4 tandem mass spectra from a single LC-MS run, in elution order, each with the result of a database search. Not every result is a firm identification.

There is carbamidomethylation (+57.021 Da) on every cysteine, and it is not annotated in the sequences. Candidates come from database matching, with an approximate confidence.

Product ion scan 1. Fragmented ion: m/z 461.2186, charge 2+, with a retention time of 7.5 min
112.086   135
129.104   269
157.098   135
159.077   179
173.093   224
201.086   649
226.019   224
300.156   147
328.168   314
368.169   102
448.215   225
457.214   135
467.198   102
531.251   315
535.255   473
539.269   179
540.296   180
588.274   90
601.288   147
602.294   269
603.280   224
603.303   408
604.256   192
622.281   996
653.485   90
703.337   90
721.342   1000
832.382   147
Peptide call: AEVSSGSER
Certainty: 99%
Other possibilities: none
Marked peaks:
m/z 448.215: y4
m/z 535.255: y5
m/z 622.281: y6
m/z 721.342: y7
m/z 201.086: b2
m/z 300.156: b3
m/z 531.251: b6
m/z 703.337: y7-H2O
m/z 832.382: y8-H2O
m/z 173.093: a2

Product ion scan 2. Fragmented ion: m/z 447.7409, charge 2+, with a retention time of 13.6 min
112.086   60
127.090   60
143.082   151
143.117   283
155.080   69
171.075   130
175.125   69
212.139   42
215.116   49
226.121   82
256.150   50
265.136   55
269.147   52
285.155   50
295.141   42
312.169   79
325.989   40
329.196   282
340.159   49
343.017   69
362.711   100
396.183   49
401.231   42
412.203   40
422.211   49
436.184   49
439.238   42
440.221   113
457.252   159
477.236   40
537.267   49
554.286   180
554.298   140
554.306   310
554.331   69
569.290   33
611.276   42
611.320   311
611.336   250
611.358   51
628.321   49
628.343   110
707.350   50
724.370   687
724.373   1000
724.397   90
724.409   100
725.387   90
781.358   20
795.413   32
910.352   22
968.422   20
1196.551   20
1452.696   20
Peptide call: unknown

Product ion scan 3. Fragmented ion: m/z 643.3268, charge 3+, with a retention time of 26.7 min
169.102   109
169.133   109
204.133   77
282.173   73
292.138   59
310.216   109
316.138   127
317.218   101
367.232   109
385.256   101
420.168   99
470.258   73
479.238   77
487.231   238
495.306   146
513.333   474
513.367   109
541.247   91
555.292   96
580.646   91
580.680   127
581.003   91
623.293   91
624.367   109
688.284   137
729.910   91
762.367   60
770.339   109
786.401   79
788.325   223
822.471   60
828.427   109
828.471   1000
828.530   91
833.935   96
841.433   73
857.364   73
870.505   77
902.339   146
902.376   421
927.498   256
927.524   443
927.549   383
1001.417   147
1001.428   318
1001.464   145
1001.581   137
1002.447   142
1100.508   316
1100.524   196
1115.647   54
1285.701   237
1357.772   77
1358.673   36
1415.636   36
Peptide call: DVTHSTM[Oxidation]NVVWEPVLGK
Certainty: 90%
Other possibilities: none
Marked peaks:
m/z 204.133: y2
m/z 317.218: y3
m/z 513.333: y5
m/z 828.471: y7
m/z 927.524: y8
m/z 788.325: b7
m/z 902.376: b8
m/z 1001.428: b9
m/z 1100.508: b10
m/z 1415.636: b12
m/z 624.367: y6-H2O
m/z 367.232: int. PVLG

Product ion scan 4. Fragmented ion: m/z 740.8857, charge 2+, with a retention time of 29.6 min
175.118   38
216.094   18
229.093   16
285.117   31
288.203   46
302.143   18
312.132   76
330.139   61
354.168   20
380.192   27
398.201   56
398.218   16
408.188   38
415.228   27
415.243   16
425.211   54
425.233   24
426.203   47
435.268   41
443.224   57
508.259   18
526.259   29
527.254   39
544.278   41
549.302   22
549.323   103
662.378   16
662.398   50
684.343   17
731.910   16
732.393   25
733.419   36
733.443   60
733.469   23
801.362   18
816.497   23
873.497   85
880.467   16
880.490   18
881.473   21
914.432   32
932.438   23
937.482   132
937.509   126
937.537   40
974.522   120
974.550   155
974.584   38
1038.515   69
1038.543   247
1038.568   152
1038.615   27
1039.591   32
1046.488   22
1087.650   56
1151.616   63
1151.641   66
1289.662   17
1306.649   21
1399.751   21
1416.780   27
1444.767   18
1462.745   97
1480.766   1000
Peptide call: GGNTLTGM[Oxidation]ALNFIR
Certainty: 99%
Other possibilities: none
Marked peaks:
m/z 175.118: y1
m/z 288.203: y2
m/z 435.268: y3
m/z 549.323: y4
m/z 662.398: y5
m/z 733.443: y6
m/z 880.467: y7
m/z 937.482: y8
m/z 1038.543: y9
m/z 1151.616: y10
m/z 229.093: b3
m/z 330.139: b4
m/z 443.224: b5
m/z 544.278: b6
m/z 932.438: b10
m/z 1046.488: b11
m/z 1306.649: b13
m/z 873.497: y8-CH4SO
m/z 312.132: b4-H2O
m/z 425.211: b5-H2O
m/z 426.203: b5-NH3
m/z 526.259: b6-H2O
m/z 527.254: b6-NH3
m/z 801.362: b9-H2O
m/z 914.432: b10-H2O
m/z 302.143: a4
m/z 415.228: a5

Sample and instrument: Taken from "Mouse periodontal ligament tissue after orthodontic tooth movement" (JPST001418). Species: Mus musculus. The sample: strain: C57BL/6J; material: periodontal ligament, distal side (tension); treatment: none (contralateral control molar); time: 14 days. The proteins were cleaved with trypsin. The mass spectrometer was TripleTOF 5600.